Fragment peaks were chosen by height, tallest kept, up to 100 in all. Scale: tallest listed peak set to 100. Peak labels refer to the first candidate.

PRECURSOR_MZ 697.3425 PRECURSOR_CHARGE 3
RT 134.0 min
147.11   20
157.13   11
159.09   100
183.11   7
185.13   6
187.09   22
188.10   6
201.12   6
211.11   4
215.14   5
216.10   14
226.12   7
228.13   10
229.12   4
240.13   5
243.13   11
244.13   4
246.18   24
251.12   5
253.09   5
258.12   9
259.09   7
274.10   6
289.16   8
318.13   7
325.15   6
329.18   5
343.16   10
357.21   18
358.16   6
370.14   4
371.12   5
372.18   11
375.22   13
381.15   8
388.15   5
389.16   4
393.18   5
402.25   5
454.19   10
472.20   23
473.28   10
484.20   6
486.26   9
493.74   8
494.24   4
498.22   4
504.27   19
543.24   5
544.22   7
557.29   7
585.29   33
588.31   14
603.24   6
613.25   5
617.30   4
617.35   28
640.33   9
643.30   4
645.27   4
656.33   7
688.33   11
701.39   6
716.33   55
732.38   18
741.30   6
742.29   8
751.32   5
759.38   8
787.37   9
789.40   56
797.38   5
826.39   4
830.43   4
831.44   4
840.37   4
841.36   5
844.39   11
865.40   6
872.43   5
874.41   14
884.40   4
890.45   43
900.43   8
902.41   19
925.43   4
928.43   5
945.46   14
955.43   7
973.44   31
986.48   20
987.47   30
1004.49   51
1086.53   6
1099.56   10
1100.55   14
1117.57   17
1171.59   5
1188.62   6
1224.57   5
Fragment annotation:
147.11 y1 +K
246.18 y2 +V
375.22 y3 +E
504.27 y4 +E
617.35 y5 +L
732.38 y6 +D
789.40 y7 +G
890.45 y8 +T
1004.49 y9 +N
1117.57 y10 +L
1188.62 y11 +A
343.16 b3 +[Acetyl]-GDK
472.20 b4 +E
585.29 b5 +L
716.33 b6 +M
902.41 b7 +W
973.44 b8 +A
1086.53 b9 +L
357.21 y3-18
486.26 y4-18
872.43 y8-18
986.48 y9-18
987.47 y9-17
493.74 y9-18(2+)
494.24 y9-17(2+)
1099.56 y10-18
1100.55 y10-17
1171.59 y11-17
325.15 b3-18
454.19 b4-18
884.40 b7-18
955.43 b8-18
557.29 a5
688.33 a6
874.41 a7
157.13 int(AL-28)
185.13 int(AL)
188.10 int(NT-28)
201.12 int(DL-28)
215.14 int(EL-28)
216.10 int(NT)
228.13 int(LN)
229.12 int(DL)
243.13 int(EL)
244.13 int(DK)
258.12 int(WA)
259.09 int(EE)
274.10 int(TGD)
318.13 int(MW)
329.18 int(LNT)
358.16 int(DLE)
372.18 int(LEE)
388.15 int(NTGD)
389.16 int(MWA)
159.09 immonium W
Sequence: [Acetyl]-GDKELMWALNTGDLEEVK
Confidence: very strong, 98%
Mods: acetylation on the N-terminus
Calculated monoisotopic mass: 2089.0038 Da
Precursor mass error: +0.9 ppm
Cleavages seen: 15 of 17
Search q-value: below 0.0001
Protein: Myotrophin (mtpn, A0A8P4GA43)
Position in protein: 2-19
Protein's organism: Dicentrarchus labrax
Observed mass: 2089.006 Da
Order taken from the database: G1-K3
Likely co-fragmented peptide: DHQPC[Carbamidomethyl]IIFMDEIDAIGGR, charge 3, m/z 696.32; its peaks: b2 253.09, y3 289.16, b3 381.15, y4 402.25, y5 473.28, y6 588.31, b6 751.32, y8 830.43

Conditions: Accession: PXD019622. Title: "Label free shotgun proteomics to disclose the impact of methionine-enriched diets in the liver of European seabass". Sample organism: Dicentrarchus labrax. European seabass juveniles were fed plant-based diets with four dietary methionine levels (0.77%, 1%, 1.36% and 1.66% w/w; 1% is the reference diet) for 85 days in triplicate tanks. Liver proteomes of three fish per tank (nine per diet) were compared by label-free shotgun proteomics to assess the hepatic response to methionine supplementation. Sample details: material: liver; time: 85 days of feeding. Digested with trypsin. Instrument for these spectra: Q Exactive.